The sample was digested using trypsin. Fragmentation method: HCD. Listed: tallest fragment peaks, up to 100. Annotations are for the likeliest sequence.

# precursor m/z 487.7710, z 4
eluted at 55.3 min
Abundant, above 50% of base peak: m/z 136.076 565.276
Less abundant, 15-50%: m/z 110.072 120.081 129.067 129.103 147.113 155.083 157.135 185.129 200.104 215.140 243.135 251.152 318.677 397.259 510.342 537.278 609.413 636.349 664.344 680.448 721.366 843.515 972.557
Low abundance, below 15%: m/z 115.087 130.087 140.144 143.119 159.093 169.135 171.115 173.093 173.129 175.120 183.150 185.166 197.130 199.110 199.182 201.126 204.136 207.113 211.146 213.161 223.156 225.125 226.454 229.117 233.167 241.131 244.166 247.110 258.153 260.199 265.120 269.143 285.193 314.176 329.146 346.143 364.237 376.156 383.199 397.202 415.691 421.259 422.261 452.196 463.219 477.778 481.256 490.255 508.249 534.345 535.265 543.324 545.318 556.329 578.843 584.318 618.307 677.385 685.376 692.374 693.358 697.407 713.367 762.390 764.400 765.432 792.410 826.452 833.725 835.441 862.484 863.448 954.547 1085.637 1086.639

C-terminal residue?
The residue is lysine (K).

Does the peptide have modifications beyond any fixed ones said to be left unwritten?
Nope.

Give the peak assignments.
m/z 147.113: y_1
m/z 260.199: y_2
m/z 397.259: y_3
m/z 510.342: y_4
m/z 609.413: y_5
m/z 680.448: y_6
m/z 843.515: y_7
m/z 422.261: y_7(2+)
m/z 972.557: y_8
m/z 1085.637: y_9
m/z 543.324: y_9(2+)
m/z 578.843: y_10(2+)
m/z 258.153: b_2
m/z 508.249: b_4
m/z 565.276: b_5
m/z 664.344: b_6
m/z 721.366: b_7
m/z 792.410: b_8
m/z 863.448: b_9
m/z 129.103: y_1-H2O
m/z 130.087: y_1-NH3
m/z 954.547: y_8-H2O
m/z 477.778: y_8-H2O(2+)
m/z 241.131: b_2-NH3
m/z 537.278: a_5
m/z 636.349: a_6
m/z 835.441: a_9
m/z 129.067: internal GA
m/z 143.119: internal AV-CO
m/z 157.135: internal AI-CO
m/z 171.115: internal AV
m/z 185.129: internal AI
m/z 185.166: internal VL-CO
m/z 200.104: internal GAA
m/z 213.161: internal VL
m/z 215.140: internal IE-CO
m/z 223.156: internal LH-CO
m/z 225.125: internal IE-H2O
m/z 243.135: internal IE
m/z 251.152: internal LH
m/z 364.237: internal LHL
m/z 421.259: internal AVLH
m/z 463.219: internal EYAV
m/z 110.072: Imm-H
m/z 136.076: Imm-Y
m/z 1086.639: y_9+i

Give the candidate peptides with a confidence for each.
TRYSGVGAAIEYAVLHLK 99%

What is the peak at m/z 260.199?
m/z 260.199 is labelled y_2, which refers to the last 2 residues (LK), charge 1+.

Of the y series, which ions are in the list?
y1, y2, y3, y4, y5, y6, y7, y8, y9 and y10.